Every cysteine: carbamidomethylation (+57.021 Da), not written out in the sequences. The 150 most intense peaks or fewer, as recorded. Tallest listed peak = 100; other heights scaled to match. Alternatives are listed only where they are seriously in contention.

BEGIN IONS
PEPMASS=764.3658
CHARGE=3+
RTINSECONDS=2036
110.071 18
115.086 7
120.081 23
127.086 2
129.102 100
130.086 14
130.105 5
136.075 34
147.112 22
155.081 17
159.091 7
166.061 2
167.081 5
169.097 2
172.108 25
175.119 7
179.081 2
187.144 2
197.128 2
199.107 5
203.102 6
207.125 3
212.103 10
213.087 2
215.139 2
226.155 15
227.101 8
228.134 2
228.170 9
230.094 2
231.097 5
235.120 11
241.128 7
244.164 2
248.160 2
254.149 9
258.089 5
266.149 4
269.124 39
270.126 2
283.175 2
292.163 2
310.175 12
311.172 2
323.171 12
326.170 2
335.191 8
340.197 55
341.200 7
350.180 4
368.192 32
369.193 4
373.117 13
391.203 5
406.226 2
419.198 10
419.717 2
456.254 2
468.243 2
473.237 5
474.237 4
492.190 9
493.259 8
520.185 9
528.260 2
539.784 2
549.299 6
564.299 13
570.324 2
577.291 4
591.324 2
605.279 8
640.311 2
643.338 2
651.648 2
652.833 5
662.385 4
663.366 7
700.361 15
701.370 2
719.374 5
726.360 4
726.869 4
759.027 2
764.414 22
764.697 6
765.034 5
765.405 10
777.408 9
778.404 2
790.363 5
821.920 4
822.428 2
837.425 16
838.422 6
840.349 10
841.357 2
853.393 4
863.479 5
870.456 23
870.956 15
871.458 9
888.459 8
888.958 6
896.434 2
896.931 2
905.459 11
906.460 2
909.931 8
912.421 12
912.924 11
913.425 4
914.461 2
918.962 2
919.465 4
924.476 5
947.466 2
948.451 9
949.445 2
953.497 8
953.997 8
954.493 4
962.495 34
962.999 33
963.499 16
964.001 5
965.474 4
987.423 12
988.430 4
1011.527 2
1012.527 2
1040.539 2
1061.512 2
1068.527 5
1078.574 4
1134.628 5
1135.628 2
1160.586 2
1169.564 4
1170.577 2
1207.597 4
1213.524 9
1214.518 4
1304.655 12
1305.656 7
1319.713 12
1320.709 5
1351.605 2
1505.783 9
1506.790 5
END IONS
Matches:
1) (pyro)-QEVKPCDFPEIQHGGLYYK [99%]
Modifications: cyclisation to pyroglutamate on the N-terminus
Elemental formula: C105H151N25O31S
Calculated monoisotopic mass: 2290.0729 Da
Precursor mass error: +1.2 ppm
Cleavages seen: 13 of 18
Organism: Homo sapiens
Precursor neutral mass: 2290.076 Da
Residues the ladder does not order: Q1-K4, P5-D7
Explained peaks:
147.112	y1 +K
310.175	y2 +Y
473.237	y3 +Y
643.338	y5 +GL
700.361	y6 +G
837.425	y7 +H
965.474	y8 +Q
1078.574	y9 +I
539.784	y9++
1207.597	y10 +E
1304.655	y11 +P
652.833	y11++
726.360	y12++ +F
912.421	y15++ +PCD
468.243	b4
840.349	b7 +PCD
987.423	b8 +F
1213.524	b10 +PE
853.393	b15++
909.931	b16++ +L
129.102	y1-H2O
130.086	y1-NH3
292.163	y2-H2O
948.451	y8-NH3
213.087	a2
228.134	int. GGL
373.117	int. PCD
520.185	int. PCDF
110.071	H immonium
120.081	F immonium
136.075	Y immonium
130.105	y1-H2O M+1
701.370	y6 M+1
838.422	y7 M+1
841.357	b7 M+1
912.924	y15++ M+1
913.425	y15++ M+2
988.430	b8 M+1
1214.518	b10 M+1
1305.656	y11 M+1

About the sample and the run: This sample is of Homo sapiens origin. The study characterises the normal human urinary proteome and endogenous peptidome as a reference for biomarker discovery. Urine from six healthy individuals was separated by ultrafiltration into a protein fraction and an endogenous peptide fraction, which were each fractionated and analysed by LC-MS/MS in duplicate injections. Experimental condition: material: urine; clinical group: healthy; extract: protein fraction (ultrafiltration retentate, digested); fraction: fraction 6; method: LC-MS/MS, Q Exactive. The spectra were recorded with HCD fragmentation.